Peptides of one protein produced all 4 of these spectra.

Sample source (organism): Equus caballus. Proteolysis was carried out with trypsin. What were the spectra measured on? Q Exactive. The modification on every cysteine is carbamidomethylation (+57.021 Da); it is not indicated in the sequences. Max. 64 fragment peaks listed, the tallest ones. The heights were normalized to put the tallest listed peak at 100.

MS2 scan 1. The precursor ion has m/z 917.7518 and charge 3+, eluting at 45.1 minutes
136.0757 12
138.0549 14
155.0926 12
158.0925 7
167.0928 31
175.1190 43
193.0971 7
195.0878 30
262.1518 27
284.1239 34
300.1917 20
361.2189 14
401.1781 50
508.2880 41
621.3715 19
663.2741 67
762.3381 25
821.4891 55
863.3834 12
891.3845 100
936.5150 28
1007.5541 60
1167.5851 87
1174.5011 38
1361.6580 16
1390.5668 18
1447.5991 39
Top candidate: REDFDVEPADSEGHCADSLIFVSR
Confidence: firm
Alternative assignments: none
Ions assigned:
136.0757 12 none
138.0549 14 none
155.0926 12 none
158.0925 7 y1-NH3+
167.0928 31 int GH-CO
175.1190 43 y1+
193.0971 7 none
195.0878 30 int GH
262.1518 27 y2+
284.1239 34 int PAD
300.1917 20 none
361.2189 14 y3+
401.1781 50 b3+
508.2880 41 y4+
621.3715 19 y5+
663.2741 67 b5+
762.3381 25 b6+
821.4891 55 y7+
863.3834 12 a7+
891.3845 100 b7+
936.5150 28 y8+
1007.5541 60 y9+
1167.5851 87 y10+
1174.5011 38 b10+
1361.6580 16 y12+
1390.5668 18 b12+
1447.5991 39 b13+

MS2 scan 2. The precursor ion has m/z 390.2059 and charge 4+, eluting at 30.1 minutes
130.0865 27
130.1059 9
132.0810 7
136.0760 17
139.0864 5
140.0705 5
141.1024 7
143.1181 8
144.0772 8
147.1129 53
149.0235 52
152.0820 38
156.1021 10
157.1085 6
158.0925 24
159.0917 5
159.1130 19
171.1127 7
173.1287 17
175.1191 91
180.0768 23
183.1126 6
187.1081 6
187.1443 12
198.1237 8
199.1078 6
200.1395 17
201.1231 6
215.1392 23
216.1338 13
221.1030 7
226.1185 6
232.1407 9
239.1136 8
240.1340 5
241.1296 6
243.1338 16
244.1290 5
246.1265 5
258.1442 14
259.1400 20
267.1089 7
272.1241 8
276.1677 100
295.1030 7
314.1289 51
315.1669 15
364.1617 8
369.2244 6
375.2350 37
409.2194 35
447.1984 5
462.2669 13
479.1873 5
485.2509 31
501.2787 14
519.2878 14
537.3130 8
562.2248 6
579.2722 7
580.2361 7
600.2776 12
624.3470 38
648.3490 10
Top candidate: AKDPEHTLFGSVTR
Confidence: firm
Alternative assignments: none
Ions assigned:
130.0865 27 none
130.1059 9 none
132.0810 7 none
136.0760 17 none
139.0864 5 none
140.0705 5 none
141.1024 7 none
143.1181 8 none
144.0772 8 none
147.1129 53 none
149.0235 52 none
152.0820 38 none
156.1021 10 none
157.1085 6 y1-H2O+
158.0925 24 y1-NH3+
159.0917 5 none
159.1130 19 none
171.1127 7 none
173.1287 17 none
175.1191 91 y1+
180.0768 23 none
183.1126 6 b2-NH3+
187.1081 6 none
187.1443 12 none
198.1237 8 none
199.1078 6 none
200.1395 17 b2+
201.1231 6 none
215.1392 23 none
216.1338 13 none
221.1030 7 none
226.1185 6 int GSV-H2O
232.1407 9 none
239.1136 8 none
240.1340 5 none
241.1296 6 none
243.1338 16 none
244.1290 5 int GSV
246.1265 5 none
258.1442 14 none
259.1400 20 y2-NH3+
267.1089 7 none
272.1241 8 none
276.1677 100 y2+
295.1030 7 none
314.1289 51 none
315.1669 15 b3+
364.1617 8 int PEH
369.2244 6 none
375.2350 37 y3+
409.2194 35 none
447.1984 5 none
462.2669 13 y4+
479.1873 5 int DPEH
485.2509 31 none
501.2787 14 y5-H2O+
519.2878 14 y5+
537.3130 8 none
562.2248 6 none
579.2722 7 none
580.2361 7 none
600.2776 12 none
624.3470 38 none
648.3490 10 y6-H2O+

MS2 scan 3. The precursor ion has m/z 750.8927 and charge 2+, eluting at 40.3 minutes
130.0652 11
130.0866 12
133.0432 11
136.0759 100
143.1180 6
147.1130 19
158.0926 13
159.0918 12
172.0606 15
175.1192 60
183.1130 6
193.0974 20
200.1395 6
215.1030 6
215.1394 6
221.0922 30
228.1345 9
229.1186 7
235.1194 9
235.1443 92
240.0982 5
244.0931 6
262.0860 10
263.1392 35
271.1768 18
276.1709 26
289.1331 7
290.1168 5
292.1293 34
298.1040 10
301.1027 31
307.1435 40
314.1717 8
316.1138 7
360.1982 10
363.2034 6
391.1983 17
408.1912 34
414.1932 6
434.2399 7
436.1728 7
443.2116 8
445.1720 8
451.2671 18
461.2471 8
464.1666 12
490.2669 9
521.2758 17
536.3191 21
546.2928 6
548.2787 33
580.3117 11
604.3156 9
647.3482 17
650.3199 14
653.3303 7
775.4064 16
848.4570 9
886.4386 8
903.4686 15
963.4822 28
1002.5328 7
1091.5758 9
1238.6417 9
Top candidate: YVFKDVVEITCK
Confidence: firm
Alternative assignments: none
Ions assigned:
130.0652 11 none
130.0866 12 y1-NH3+
133.0432 11 imm C(cam)
136.0759 100 imm Y
143.1180 6 none
147.1130 19 y1+
158.0926 13 none
159.0918 12 none
172.0606 15 none
175.1192 60 none
183.1130 6 none
193.0974 20 none
200.1395 6 none
215.1030 6 int DV
215.1394 6 int IT
221.0922 30 none
228.1345 9 none
229.1186 7 int VE
235.1194 9 none
235.1443 92 a2+
240.0982 5 none
244.0931 6 none
262.0860 10 int TC
263.1392 35 b2+
271.1768 18 none
276.1709 26 int FK
289.1331 7 y2-H2O+
290.1168 5 y2-NH3+
292.1293 34 none
298.1040 10 none
301.1027 31 none
307.1435 40 y2+
314.1717 8 int DVV
316.1138 7 none
360.1982 10 none
363.2034 6 none
391.1983 17 int FKD
408.1912 34 y3+
414.1932 6 none
434.2399 7 none
436.1728 7 none
443.2116 8 int DVVE
445.1720 8 none
451.2671 18 none
461.2471 8 none
464.1666 12 none
490.2669 9 int VFKD
521.2758 17 y4+
536.3191 21 none
546.2928 6 y9++
548.2787 33 none
580.3117 11 none
604.3156 9 none
647.3482 17 none
650.3199 14 y5+
653.3303 7 b5+
775.4064 16 none
848.4570 9 y7+
886.4386 8 none
903.4686 15 none
963.4822 28 y8+
1002.5328 7 none
1091.5758 9 y9+
1238.6417 9 y10+

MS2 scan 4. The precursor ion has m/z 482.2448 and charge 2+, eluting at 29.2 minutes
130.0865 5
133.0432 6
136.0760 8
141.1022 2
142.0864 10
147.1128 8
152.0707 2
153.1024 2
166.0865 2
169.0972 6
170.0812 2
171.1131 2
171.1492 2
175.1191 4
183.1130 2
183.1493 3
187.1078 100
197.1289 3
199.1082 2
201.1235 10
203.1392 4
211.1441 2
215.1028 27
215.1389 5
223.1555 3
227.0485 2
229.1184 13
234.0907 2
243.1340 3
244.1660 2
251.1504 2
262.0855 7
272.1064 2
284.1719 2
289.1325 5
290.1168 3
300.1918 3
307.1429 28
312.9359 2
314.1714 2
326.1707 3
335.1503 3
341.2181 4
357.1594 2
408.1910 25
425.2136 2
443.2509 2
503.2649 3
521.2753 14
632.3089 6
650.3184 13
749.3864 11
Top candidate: DVVEITCK
Confidence: firm
Alternative assignments: none
Ions assigned:
130.0865 5 y1-NH3+
133.0432 6 imm C(cam)
136.0760 8 none
141.1022 2 none
142.0864 10 none
147.1128 8 y1+
152.0707 2 none
153.1024 2 none
166.0865 2 none
169.0972 6 none
170.0812 2 none
171.1131 2 none
171.1492 2 none
175.1191 4 none
183.1130 2 none
183.1493 3 none
187.1078 100 a2+
197.1289 3 int IT-H2O
199.1082 2 none
201.1235 10 int VE-CO
203.1392 4 none
211.1441 2 none
215.1028 27 b2+
215.1389 5 int IT
223.1555 3 none
227.0485 2 none
229.1184 13 int VE
234.0907 2 int TC-CO
243.1340 3 int EI
244.1660 2 none
251.1504 2 none
262.0855 7 int TC
272.1064 2 none
284.1719 2 none
289.1325 5 y2-H2O+
290.1168 3 y2-NH3+
300.1918 3 none
307.1429 28 y2+
312.9359 2 none
314.1714 2 b3+
326.1707 3 none
335.1503 3 none
341.2181 4 none
357.1594 2 none
408.1910 25 y3+
425.2136 2 none
443.2509 2 int VEIT
503.2649 3 y4-H2O+
521.2753 14 y4+
632.3089 6 y5-H2O+
650.3184 13 y5+
749.3864 11 y6+

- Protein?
  Complement C1s subcomponent (C1S, A0A9L0SXE9).

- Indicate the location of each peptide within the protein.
  REDFDVEPADSEGHCADSLIFVSR (241-264), YVFKDVVEITCK (332-343), DVVEITCK (336-343), AKDPEHTLFGSVTR (391-404).

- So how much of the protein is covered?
  Covered: 50 of 710 residues = 7%.